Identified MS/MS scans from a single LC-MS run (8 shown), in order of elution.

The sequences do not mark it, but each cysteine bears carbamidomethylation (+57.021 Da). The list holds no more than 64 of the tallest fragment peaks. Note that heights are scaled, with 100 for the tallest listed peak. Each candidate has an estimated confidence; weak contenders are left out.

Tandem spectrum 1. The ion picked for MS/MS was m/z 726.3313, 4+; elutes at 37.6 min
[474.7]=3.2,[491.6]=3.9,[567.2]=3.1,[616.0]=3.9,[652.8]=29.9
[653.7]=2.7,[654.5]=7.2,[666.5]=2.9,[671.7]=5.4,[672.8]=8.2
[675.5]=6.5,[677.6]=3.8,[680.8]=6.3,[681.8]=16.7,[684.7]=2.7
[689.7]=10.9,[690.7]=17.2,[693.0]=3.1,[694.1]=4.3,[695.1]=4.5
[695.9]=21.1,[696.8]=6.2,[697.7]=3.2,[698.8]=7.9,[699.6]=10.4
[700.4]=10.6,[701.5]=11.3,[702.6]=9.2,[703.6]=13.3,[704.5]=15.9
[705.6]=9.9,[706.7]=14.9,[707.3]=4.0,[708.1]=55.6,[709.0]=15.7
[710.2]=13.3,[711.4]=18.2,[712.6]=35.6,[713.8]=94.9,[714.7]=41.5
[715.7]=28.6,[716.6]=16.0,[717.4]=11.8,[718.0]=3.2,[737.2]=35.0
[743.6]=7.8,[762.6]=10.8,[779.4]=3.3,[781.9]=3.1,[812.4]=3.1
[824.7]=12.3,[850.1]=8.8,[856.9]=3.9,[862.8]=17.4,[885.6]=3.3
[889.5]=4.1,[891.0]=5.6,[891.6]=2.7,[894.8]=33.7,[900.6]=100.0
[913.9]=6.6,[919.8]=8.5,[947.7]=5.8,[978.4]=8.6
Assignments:
| m/z | ion |
|---|---|
| 675.5 | y6 |
| 672.8 | b13^2 |
| 737.2 | b14^2 |
| 850.1 | b16^2 |
| 652.8 | b18^3 |
| 824.7 | b23^3 |
| 900.6 | b25^3 or y16^2 |
| 978.4 | b18^2 or y18^2 |
Peptide matches:
- HASVSHNSQGPQNQPEQEGQSDQDIGK (probable)

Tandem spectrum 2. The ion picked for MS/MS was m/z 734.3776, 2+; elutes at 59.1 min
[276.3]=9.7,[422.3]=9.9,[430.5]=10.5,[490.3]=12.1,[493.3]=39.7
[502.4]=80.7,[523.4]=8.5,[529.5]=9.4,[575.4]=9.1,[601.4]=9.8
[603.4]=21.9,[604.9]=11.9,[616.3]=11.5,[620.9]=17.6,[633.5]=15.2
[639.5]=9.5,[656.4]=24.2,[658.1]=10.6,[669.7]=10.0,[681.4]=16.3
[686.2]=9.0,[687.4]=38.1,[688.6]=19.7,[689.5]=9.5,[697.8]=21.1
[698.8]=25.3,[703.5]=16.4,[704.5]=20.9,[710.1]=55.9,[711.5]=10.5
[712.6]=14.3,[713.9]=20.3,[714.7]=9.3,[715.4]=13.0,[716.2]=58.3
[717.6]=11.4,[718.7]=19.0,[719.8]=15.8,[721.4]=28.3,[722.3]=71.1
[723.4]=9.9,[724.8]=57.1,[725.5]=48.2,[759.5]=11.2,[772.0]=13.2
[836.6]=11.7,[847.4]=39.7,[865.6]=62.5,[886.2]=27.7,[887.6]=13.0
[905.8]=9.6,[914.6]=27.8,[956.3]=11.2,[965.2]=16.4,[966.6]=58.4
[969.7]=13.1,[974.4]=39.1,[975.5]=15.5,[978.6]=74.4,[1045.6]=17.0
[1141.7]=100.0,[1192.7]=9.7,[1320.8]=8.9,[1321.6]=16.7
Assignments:
| m/z | ion |
|---|---|
| 276.3 | y2 |
| 502.4 | y4 |
| 639.5 | y5 |
| 865.6 | y7 |
| 978.6 | y8 |
| 1141.7 | y9 |
| 620.9 | y10^2 |
| 656.4 | y11^2 |
| 603.4 | b6 |
| 966.6 | b9 |
| 1192.7 | b11 |
| 1045.6 | b10-H2O |
| 704.5 | a7 |
| 725.5 | precursor-H2O^2 |
Peptide matches:
- GVAVYLEPHPEEK (confident)

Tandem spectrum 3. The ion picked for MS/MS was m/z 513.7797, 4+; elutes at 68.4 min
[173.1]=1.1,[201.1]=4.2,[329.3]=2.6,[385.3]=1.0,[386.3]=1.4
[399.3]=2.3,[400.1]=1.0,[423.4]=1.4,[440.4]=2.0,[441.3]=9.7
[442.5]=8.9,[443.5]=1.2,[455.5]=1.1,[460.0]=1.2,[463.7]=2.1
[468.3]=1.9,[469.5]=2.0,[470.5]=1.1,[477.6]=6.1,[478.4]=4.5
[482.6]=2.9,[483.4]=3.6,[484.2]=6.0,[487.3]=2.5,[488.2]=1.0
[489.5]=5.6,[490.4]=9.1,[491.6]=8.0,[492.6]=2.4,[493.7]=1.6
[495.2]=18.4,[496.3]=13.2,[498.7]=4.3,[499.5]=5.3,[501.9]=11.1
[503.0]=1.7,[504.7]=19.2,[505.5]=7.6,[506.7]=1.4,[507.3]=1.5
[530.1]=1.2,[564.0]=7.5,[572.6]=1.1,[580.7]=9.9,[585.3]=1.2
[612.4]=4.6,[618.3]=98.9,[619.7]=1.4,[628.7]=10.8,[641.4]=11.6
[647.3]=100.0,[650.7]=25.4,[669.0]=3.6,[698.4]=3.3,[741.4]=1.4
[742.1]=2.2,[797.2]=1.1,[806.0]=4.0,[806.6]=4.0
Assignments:
| m/z | ion |
|---|---|
| 329.3 | y5^2 |
| 499.5 | y8^2 |
| 564.0 | y9^2 |
| 628.7 | y10^2 |
| 806.0 | y13^2 |
| 580.7 | y14^3 |
| 618.3 | y15^3 |
| 647.3 | y16^3 |
| 201.1 | b2 |
| 399.3 | b7^2 |
| 463.7 | b8^2 |
| 641.4 | b11^2 |
| 698.4 | b12^2 |
| 490.4 | y8-H2O^2 |
Peptide matches:
- ISLKEPEEEIINQERPK (confident)

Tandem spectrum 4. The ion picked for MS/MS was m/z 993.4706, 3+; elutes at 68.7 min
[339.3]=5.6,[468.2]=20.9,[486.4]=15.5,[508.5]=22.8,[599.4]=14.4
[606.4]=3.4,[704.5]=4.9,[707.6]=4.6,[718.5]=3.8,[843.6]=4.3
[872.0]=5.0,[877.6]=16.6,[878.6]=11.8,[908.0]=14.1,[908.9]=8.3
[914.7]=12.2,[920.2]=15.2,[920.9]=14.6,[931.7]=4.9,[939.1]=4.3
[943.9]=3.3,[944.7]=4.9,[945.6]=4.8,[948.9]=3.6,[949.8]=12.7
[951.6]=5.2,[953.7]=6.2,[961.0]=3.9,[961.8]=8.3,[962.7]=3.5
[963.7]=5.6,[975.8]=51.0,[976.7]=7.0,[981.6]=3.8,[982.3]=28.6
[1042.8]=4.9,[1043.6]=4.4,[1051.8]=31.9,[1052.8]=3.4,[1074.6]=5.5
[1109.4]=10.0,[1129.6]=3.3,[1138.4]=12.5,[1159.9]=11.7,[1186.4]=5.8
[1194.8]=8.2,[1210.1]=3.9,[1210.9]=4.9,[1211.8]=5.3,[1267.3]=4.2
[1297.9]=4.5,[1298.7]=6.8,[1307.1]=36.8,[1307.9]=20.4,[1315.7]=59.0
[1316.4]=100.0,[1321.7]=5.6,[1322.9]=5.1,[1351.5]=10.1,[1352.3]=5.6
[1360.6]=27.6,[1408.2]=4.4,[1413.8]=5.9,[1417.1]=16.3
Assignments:
| m/z | ion |
|---|---|
| 704.5 | y6 |
| 961.8 | y8 |
| 1074.6 | y9 |
| 1211.8 | y10 |
| 606.4 | y10^2 |
| 1413.8 | y12 |
| 707.6 | y12^2 |
| 843.6 | y15^2 |
| 1051.8 | y19^2 |
| 1109.4 | y20^2 |
| 1159.9 | y21^2 |
| 1210.1 | y22^2 |
| 1267.3 | y23^2 |
| 1315.7 | y24^2 |
| 920.2 | y25^3 |
| 1138.4 | b21^2 |
| 1194.8 | b22^2 |
| 1360.6 | b25^2 |
| 1417.1 | b26^2 |
| 877.6 | b8 or y24^3 |
| 1307.1 | y24-H2O^2 or y24-NH3^2 |
| 1351.5 | b25-H2O^2 or b25-NH3^2 |
| 962.7 | y8 iso1 |
Peptide matches:
- YGKPNTTDSNTNSNASDHIQELTTELK (confident)

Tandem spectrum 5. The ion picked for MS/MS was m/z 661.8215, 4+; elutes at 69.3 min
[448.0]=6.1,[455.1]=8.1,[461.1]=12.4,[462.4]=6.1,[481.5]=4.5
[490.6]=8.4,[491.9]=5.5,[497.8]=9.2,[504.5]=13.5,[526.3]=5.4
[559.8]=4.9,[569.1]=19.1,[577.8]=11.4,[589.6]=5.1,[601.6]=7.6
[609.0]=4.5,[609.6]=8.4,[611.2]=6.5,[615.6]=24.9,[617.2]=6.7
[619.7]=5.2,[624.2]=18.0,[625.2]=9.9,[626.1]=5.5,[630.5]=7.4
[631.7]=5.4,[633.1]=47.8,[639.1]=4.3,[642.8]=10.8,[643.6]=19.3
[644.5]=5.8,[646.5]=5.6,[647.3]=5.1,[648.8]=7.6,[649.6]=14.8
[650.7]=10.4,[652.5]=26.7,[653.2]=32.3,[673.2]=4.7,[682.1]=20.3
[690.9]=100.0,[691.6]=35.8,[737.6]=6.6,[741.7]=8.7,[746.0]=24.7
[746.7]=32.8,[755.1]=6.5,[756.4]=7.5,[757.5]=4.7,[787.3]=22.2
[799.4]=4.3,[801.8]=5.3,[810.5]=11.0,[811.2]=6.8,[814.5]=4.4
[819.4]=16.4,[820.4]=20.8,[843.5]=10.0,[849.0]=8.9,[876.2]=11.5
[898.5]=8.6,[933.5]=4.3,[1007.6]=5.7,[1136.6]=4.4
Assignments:
| m/z | ion |
|---|---|
| 462.4 | y4 |
| 756.4 | y6 |
| 843.5 | y7 |
| 577.8 | y10^2 |
| 690.9 | y12^2 |
| 461.1 | y12^3 |
| 755.1 | y13^2 |
| 819.4 | y14^2 |
| 933.5 | y16^2 |
| 741.7 | y19^3 |
| 787.3 | y20^3 |
| 820.4 | y21^3 |
| 1007.6 | b9 |
| 504.5 | b9^2 |
| 633.1 | b11^2 |
| 810.5 | y14-H2O^2 |
| 497.8 | b13^3 or y13-H2O^3 |
| 746.0 | b13^2 or y13-H2O^2 |
| 757.5 | y6 iso1 |
Peptide matches:
- GEVHKVEDIEQPESSHSFFSISR (confident)

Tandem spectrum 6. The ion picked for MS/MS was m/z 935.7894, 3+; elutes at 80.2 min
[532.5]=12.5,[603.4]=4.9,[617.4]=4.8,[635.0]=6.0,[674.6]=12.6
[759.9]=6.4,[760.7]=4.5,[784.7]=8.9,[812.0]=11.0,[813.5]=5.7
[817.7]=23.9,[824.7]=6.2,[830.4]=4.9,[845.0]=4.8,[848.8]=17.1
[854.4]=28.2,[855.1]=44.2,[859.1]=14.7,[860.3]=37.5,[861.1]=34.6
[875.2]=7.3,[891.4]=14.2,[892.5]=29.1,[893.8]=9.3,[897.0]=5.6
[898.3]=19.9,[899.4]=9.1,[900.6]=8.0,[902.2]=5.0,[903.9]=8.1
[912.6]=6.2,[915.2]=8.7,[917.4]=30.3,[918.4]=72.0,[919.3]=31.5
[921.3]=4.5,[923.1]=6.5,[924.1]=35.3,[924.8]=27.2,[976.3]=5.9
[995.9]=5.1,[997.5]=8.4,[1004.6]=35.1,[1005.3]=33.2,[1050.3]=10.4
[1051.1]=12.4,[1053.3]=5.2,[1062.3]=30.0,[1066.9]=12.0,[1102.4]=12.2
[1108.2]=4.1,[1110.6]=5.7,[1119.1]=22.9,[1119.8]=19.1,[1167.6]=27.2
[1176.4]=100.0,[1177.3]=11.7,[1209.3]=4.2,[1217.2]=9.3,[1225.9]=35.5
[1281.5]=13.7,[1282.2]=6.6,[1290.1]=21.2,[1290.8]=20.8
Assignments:
| m/z | ion |
|---|---|
| 603.4 | y5 |
| 860.3 | y7 |
| 997.5 | y8 |
| 1110.6 | y9 |
| 1167.6 | y10 |
| 759.9 | y13^2 |
| 824.7 | y14^2 |
| 875.2 | y15^2 |
| 918.4 | y16^2 |
| 1004.6 | y18^2 |
| 1062.3 | y19^2 |
| 1119.1 | y20^2 |
| 1176.4 | y21^2 |
| 1225.9 | y22^2 |
| 1290.1 | y23^2 |
| 898.3 | y24^3 |
| 855.1 | b8 |
| 848.8 | b16^2 |
| 1066.9 | b19^2 |
| 1102.4 | b20^2 |
Peptide matches:
- LLEVNNDGDSTEHITGLHWASINNR (confident)

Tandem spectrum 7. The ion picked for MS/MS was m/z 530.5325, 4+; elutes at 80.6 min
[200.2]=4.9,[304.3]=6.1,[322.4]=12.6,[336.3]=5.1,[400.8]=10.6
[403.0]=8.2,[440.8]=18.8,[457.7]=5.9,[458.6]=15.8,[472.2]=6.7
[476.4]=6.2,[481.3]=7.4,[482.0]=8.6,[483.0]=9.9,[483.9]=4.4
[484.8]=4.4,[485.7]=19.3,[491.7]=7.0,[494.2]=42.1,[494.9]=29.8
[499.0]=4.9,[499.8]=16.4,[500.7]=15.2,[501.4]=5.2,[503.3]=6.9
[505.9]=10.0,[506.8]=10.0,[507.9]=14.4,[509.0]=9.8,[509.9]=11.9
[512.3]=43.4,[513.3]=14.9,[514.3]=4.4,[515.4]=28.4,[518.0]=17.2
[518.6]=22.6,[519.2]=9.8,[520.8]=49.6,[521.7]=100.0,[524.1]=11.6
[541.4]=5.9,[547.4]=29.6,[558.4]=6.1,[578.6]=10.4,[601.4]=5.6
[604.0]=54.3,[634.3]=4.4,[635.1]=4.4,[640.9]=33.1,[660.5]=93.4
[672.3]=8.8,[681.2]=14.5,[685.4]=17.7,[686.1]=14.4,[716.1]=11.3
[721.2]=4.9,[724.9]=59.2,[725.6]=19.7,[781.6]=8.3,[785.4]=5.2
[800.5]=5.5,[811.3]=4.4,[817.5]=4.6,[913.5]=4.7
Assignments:
| m/z | ion |
|---|---|
| 503.3 | y4 |
| 483.0 | y8^2 |
| 547.4 | y9^2 |
| 604.0 | y10^2 |
| 403.0 | y10^3 |
| 660.5 | y11^2 |
| 440.8 | y11^3 |
| 724.9 | y12^2 |
| 781.6 | y13^2 |
| 521.7 | y13^3 |
| 640.9 | y16^3 |
| 200.2 | b2 |
| 558.4 | b5 |
| 336.3 | b6^2 |
| 800.5 | b7 |
| 400.8 | b7^2 |
| 913.5 | b8 |
| 578.6 | b10^2 |
| 685.4 | b12^2 |
Peptide matches:
- AKPFNIEIIEVDCSDIKK (confident)

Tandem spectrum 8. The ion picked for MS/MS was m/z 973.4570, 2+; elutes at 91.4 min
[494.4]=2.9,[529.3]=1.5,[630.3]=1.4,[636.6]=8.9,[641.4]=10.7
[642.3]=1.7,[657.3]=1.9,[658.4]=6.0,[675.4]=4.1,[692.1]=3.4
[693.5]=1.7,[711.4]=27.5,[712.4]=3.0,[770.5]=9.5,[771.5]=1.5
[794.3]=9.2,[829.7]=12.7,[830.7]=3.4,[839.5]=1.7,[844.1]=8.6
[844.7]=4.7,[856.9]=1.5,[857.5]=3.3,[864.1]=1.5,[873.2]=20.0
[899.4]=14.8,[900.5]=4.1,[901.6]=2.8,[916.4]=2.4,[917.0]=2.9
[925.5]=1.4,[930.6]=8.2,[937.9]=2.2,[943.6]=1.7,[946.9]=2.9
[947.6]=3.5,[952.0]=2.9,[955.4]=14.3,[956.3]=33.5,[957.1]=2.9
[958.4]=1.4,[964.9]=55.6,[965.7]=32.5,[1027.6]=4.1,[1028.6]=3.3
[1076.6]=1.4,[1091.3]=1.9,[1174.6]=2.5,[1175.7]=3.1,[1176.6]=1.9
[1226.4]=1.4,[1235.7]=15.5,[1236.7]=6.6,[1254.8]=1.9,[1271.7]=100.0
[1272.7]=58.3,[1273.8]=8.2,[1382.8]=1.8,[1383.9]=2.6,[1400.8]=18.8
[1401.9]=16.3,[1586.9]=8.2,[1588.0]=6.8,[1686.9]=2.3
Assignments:
| m/z | ion |
|---|---|
| 494.4 | y4 |
| 641.4 | y5 |
| 770.5 | y6 |
| 899.4 | y7 |
| 1027.6 | y8 |
| 1174.6 | y9 |
| 1271.7 | y10 |
| 636.6 | y10^2 |
| 1400.8 | y11 |
| 1586.9 | y12 |
| 794.3 | y12^2 |
| 829.7 | y13^2 |
| 873.2 | y14^2 |
| 675.4 | b6 |
| 658.4 | b6-NH3 |
| 964.9 | precursor-H2O^2 |
| 642.3 | y5 iso1 |
| 771.5 | y6 iso1 |
| 900.5 | y7 iso1 |
| 1028.6 | y8 iso1 |
| 1272.7 | y10 iso1 |
| 1401.9 | y11 iso1 |
| 1588.0 | y12 iso1 |
Peptide matches:
- NSSAWEPFKEEFFTAR (confident)

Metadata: Organism of origin: Saccharomyces cerevisiae. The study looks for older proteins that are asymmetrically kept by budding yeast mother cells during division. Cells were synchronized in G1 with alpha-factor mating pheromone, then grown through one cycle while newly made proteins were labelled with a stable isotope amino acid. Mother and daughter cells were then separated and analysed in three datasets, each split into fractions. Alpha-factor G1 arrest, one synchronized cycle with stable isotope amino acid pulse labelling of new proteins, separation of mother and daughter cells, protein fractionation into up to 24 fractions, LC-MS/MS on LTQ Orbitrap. Protein digestion was performed with trypsin. Measurements were performed with LTQ Orbitrap as the instrument. Fragment tolerance: 0.5 m/z.